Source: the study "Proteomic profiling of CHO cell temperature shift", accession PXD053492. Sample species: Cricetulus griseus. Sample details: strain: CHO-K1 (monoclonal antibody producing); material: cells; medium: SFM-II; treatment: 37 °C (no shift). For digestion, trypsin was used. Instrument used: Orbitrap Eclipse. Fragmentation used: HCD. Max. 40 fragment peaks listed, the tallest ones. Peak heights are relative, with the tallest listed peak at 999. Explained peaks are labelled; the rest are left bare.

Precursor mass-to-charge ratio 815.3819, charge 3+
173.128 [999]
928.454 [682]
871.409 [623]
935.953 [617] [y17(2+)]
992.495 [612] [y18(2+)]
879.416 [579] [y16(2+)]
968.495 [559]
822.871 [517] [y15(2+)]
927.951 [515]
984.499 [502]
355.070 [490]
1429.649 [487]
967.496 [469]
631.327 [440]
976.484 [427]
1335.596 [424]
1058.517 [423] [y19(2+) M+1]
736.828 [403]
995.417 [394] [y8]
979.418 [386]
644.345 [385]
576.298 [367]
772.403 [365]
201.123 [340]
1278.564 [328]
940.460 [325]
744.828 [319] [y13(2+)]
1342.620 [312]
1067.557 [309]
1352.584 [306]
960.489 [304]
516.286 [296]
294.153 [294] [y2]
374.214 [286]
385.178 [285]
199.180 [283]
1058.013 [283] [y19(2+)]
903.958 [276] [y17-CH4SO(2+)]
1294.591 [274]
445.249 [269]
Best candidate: AGSNMLLIGVHGPTTPC(cam)EEVSM(ox)K
Match confidence: likely
Other candidates: AGSNM(ox)LLIGVHGPTTPC(cam)EEVSMK (unlikely)
The fragments leave the site open.
Further peaks fit a co-eluting peptide: IIQGQGVDEPLSETGFQQAAAAGR/3 at m/z 815.08, with 374.214 is y4; 445.249 is y5; 516.286 is y6; 644.345 is y7; 772.403 is y8